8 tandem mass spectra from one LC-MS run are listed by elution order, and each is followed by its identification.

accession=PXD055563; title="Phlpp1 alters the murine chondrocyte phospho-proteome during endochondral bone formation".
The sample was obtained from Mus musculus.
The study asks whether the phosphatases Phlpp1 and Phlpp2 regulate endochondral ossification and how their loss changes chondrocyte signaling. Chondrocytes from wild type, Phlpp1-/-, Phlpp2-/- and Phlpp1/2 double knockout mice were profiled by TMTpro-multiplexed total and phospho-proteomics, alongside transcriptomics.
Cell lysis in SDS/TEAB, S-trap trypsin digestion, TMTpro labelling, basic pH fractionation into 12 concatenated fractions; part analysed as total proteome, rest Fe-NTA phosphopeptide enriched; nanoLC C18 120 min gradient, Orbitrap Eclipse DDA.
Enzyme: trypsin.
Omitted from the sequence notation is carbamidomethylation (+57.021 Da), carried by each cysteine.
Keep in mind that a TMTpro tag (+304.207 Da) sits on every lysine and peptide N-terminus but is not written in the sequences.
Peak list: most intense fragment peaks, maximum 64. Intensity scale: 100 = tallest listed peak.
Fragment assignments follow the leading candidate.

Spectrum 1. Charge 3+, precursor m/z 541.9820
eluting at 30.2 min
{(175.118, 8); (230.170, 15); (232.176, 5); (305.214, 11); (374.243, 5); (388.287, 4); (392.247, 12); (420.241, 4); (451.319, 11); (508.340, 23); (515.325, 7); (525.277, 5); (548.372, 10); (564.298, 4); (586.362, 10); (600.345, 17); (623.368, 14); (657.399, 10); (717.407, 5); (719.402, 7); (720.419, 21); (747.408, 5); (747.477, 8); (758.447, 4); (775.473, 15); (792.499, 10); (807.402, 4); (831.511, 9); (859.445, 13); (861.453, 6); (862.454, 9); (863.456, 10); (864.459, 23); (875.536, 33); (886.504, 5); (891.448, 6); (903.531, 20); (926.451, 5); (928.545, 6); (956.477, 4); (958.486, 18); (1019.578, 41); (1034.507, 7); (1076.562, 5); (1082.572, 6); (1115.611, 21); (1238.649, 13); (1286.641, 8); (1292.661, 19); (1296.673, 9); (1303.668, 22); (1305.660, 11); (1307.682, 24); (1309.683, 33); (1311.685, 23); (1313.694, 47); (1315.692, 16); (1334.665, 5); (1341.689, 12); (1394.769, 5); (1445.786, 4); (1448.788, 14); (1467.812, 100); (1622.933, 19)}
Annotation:
451.319,y1 +K
548.372,y2 +P
392.247,b1 +S
1076.562,b7
719.402,b4-NH3
305.214,tag ion
Peptide: STSRPENPK, probability 90%
Modified residues: only the fixed ones; Mass error: +0.3 ppm; Bond coverage: 3 of 8; From protein: Glucocorticoid receptor (Nr3c1, P06537); Precursor neutral mass: 1622.924 Da
Apparently also in the isolation window: RAAATQPDGK, charge 3, m/z 541.65; its peaks: y2 508.340, y3 623.368, y4 720.419, b5 775.473, b6 903.531, b8 1115.611

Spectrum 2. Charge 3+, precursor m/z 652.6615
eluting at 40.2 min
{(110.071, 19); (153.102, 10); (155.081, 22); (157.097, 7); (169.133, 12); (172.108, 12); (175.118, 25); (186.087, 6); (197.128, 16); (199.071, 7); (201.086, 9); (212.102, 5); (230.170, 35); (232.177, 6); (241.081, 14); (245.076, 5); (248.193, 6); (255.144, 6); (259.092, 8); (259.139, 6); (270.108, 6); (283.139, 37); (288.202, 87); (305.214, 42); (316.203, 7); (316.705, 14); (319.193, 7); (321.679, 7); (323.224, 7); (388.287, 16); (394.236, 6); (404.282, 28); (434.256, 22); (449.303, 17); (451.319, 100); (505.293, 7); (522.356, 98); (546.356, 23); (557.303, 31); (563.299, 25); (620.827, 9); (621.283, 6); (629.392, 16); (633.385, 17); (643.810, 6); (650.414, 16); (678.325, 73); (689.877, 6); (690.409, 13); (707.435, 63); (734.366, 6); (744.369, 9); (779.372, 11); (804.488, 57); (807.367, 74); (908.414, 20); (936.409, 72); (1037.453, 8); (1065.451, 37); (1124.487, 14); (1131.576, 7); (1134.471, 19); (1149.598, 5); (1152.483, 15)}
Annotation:
451.319,y1 +K
522.356,y2 +A
650.414,y3 +Q
707.435,y4 +G
804.488,y5 +P
1149.598,y8 +EES
434.256,b1 +E
563.299,b2 +E
678.325,b3 +D
807.367,b4 +E
936.409,b5 +E
1065.451,b6 +E
1152.483,b7 +S
633.385,y3-NH3
690.409,y4-NH3
394.236,y5-NH3++
1134.471,b7-H2O
779.372,a4
908.414,a5
1037.453,a6
1124.487,a7
155.081,int. PG
186.087,int. GQ
241.081,int. EE-H2O
245.076,int. ED
259.092,int. EE
283.139,int. PGQ
305.214,tag ion
Peptide: EEDEEESPGQAK, probability 99%
Modified residues: only the fixed ones; Mass error: +0.5 ppm; Bond coverage: 11 of 11; From protein: Calreticulin (Calr, P14211); Precursor neutral mass: 1954.963 Da

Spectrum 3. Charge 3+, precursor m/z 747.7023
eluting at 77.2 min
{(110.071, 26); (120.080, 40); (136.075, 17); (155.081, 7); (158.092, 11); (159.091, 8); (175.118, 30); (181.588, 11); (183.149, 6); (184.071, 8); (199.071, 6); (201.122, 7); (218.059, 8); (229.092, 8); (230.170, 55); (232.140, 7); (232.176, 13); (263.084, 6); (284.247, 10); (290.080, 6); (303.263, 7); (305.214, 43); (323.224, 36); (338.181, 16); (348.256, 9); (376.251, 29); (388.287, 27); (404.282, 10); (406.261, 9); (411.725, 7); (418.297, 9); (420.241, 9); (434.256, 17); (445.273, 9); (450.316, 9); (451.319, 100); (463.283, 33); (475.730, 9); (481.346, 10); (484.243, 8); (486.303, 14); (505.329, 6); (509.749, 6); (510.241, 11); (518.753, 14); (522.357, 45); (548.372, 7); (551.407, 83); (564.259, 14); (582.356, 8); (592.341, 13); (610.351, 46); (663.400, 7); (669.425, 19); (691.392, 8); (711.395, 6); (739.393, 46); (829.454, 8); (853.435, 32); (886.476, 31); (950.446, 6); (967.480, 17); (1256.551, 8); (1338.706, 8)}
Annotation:
451.319,y1 +K
522.357,y2 +A
669.425,y3 +F
829.454,y4 +C
886.476,y5 +G
376.251,b1 +A
463.283,b2 +S
610.351,b3 +F
739.393,b4 +E
853.435,b5 +N
967.480,b6 +N
1256.551,b8 +CE
505.329,y2-NH3
445.273,b2-H2O
592.341,b3-H2O
950.446,b6-NH3
348.256,a1
582.356,a3
711.395,a4
218.059,int. GC
229.092,int. NN
290.080,int. CE
120.080,F immonium
305.214,tag ion
Peptide: ASFENNCEVGCFAK, probability 99%
Modified residues: only the fixed ones; Mass error: -0.0 ppm; Bond coverage: 12 of 13; From protein: Eukaryotic translation initiation factor 6 (Eif6, O55135); Precursor neutral mass: 2240.085 Da

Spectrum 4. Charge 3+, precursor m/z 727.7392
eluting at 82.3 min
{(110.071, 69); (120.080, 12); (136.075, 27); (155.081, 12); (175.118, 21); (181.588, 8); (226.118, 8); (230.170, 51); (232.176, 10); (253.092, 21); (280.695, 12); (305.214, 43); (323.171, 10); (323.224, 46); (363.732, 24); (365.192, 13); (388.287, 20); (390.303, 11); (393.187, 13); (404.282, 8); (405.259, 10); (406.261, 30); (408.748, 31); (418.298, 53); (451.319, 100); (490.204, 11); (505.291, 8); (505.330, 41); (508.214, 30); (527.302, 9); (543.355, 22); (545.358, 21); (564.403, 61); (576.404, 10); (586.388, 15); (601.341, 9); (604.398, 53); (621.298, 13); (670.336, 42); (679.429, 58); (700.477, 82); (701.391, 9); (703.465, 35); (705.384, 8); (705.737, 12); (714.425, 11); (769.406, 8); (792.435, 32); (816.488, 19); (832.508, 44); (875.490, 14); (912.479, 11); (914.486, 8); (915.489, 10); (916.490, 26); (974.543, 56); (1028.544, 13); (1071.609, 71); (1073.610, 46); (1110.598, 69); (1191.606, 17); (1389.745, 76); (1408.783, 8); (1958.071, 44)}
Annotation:
451.319,y1 +K
564.403,y2 +L
679.429,y3 +D
816.488,y4 +H
408.748,y4++
1071.609,y7 +PGT
418.298,b1 +L
505.330,b2 +S
604.398,b3 +V
703.465,b4 +V
832.508,b5 +E
1110.598,b7 +YD
527.302,y7-H2O++
586.388,b3-H2O
390.303,a1
576.404,a3
155.081,int. PG
253.092,int. HD
393.187,int. PGTH
508.214,int. PGTHD
621.298,int. PGTHDL
110.071,H immonium
136.075,Y immonium
305.214,tag ion
Peptide: LSVVEYDPGTHDLK, probability 99%
Modified residues: only the fixed ones; Mass error: -0.8 ppm; Bond coverage: 10 of 13; From protein: Cleavage and polyadenylation specificity factor subunit 1 (Cpsf1, Q9EPU4); Precursor neutral mass: 2180.196 Da

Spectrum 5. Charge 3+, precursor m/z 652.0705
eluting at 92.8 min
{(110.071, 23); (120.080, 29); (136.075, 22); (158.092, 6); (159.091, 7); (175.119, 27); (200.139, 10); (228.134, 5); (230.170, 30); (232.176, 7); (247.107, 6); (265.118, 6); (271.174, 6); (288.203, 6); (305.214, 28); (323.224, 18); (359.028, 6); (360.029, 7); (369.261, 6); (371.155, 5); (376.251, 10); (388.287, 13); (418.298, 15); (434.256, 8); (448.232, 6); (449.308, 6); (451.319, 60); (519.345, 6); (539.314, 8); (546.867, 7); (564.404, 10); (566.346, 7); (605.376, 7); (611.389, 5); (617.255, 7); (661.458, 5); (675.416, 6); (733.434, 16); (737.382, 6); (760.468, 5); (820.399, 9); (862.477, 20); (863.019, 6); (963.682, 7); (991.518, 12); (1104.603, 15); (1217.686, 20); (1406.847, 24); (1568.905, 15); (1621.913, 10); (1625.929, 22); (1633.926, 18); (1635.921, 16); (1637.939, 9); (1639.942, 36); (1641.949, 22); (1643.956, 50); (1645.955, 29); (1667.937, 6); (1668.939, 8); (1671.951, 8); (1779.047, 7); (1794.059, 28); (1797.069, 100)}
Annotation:
175.119,y1 +R
288.203,y2 +L
605.376,y5 +GIF
733.434,y6 +Q
862.477,y7 +E
991.518,y8 +E
1104.603,y9 +L
1217.686,y10 +L
369.261,b1++ +K
963.682,b3 +LL
546.867,b4++ +E
611.389,b5++ +E
675.416,b6++ +Q
1406.847,b7 +G
760.468,b8++ +I
158.092,y1-NH3
271.174,y2-NH3
120.080,F immonium
305.214,tag ion
Peptide: KLLEEQGIFLR, probability 99%
Modified residues: only the fixed ones; Mass error: -0.6 ppm; Bond coverage: 10 of 10; From protein: E3 ubiquitin-protein ligase UBR4 (Ubr4, A2AN08); Precursor neutral mass: 1953.190 Da

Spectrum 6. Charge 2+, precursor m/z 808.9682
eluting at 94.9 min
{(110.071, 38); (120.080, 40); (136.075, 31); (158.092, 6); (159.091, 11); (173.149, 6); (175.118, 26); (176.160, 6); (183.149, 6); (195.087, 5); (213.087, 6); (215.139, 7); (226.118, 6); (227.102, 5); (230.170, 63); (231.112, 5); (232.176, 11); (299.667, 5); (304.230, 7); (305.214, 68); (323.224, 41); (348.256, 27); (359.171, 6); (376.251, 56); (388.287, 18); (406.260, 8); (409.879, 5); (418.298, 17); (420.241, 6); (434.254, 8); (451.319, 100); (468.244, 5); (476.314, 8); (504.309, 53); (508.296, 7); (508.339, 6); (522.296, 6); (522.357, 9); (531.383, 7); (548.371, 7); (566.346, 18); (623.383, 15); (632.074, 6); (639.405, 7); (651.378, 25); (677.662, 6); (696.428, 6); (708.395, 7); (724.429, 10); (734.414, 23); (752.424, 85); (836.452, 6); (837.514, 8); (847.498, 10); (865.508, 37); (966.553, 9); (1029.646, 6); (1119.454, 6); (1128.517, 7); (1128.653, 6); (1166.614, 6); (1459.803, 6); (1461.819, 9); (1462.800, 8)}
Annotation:
451.319,y1 +K
566.346,y2 +D
966.553,y5 +TIW
376.251,b1 +A
504.309,b2 +Q
651.378,b3 +F
752.424,b4 +T
865.508,b5 +I
1166.614,b7 +WD
734.414,b4-H2O
847.498,b5-H2O
348.256,a1
476.314,a2
623.383,a3
724.429,a4
837.514,a5
215.139,int. TI
120.080,F immonium
159.091,W immonium
305.214,tag ion
Peptide: AQFTIWDK, probability 99%
Modified residues: only the fixed ones; Mass error: -0.0 ppm; Bond coverage: 7 of 7; From protein: Large ribosomal subunit protein mL39 (Mrpl39, Q9JKF7); Precursor neutral mass: 1615.922 Da

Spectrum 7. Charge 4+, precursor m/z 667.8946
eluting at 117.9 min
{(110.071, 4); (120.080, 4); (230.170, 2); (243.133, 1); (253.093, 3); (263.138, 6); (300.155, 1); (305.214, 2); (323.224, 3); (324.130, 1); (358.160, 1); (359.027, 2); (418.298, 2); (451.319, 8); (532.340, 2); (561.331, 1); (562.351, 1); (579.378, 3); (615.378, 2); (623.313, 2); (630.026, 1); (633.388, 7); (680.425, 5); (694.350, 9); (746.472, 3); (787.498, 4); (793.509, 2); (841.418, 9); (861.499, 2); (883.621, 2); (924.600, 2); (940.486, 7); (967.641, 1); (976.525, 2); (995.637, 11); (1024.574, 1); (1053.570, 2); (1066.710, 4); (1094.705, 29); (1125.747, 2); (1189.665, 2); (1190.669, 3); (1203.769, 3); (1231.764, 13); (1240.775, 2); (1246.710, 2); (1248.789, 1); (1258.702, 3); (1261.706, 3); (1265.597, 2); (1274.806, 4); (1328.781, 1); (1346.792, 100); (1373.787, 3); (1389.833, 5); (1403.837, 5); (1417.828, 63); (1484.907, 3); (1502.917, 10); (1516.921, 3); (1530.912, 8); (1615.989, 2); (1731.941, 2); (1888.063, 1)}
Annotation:
451.319,y1 +K
883.621,y2 +K
1125.747,y4 +EI
1240.775,y5 +D
1403.837,y6 +Y
1516.921,y7 +L
1615.989,y8 +V
623.313,b4
694.350,b5 +A
841.418,b6 +F
940.486,b7 +V
1053.570,b8 +L
120.080,F immonium
305.214,tag ion
Peptide: GM[+15.9949]GGAFVLVLYDEIKK, probability 90%
Modified residues: oxidation on M2; Mass error: +0.1 ppm; Bond coverage: 11 of 15; Precursor neutral mass: 2667.549 Da

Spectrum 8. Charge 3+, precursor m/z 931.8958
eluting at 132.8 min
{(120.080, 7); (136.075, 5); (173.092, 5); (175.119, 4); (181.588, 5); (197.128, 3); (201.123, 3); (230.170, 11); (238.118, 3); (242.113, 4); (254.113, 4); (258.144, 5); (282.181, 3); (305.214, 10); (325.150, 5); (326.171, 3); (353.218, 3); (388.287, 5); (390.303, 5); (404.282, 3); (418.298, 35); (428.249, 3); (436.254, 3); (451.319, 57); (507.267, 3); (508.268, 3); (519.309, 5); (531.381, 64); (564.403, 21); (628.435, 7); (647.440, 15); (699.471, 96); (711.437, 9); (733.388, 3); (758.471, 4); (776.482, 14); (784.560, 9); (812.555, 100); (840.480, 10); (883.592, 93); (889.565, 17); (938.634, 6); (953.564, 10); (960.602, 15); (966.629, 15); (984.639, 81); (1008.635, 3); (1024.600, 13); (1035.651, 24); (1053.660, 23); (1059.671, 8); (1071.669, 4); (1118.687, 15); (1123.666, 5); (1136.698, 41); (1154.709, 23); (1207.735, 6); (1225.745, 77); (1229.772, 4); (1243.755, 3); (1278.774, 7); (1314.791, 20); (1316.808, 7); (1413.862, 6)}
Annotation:
451.319,y1 +K
564.403,y2 +I
711.437,y3 +M[+15.9949]
840.480,y4 +E
953.564,y5 +L
1024.600,y6 +A
1123.666,y7 +V
418.298,b1 +I
531.381,b2 +I
628.435,b3 +P
699.471,b4 +A
812.555,b5 +I
883.592,b6 +A
984.639,b7 +T
1071.669,b8 +S
1243.755,b10 +TA
1314.791,b11 +A
1413.862,b12 +V
647.440,y3-CH4SO
776.482,y4-CH4SO
889.565,y5-CH4SO
960.602,y6-CH4SO
1059.671,y7-CH4SO
1229.772,y9-CH4SO
1316.808,y10-CH4SO
966.629,b7-H2O
1053.660,b8-H2O
1154.709,b9-H2O
1225.745,b10-H2O
390.303,a1
784.560,a5
173.092,int. AT
258.144,int. AVS
282.181,int. IPA
353.218,int. PAIA
305.214,tag ion
Peptide: IIPAIATSTAAVSGLVALEM[+15.9949]IK, probability 99%
Modified residues: oxidation on M20; Mass error: +2.6 ppm; Bond coverage: 18 of 21; From protein: Ubiquitin-like modifier-activating enzyme 6 (Uba6, Q8C7R4); Precursor neutral mass: 2792.666 Da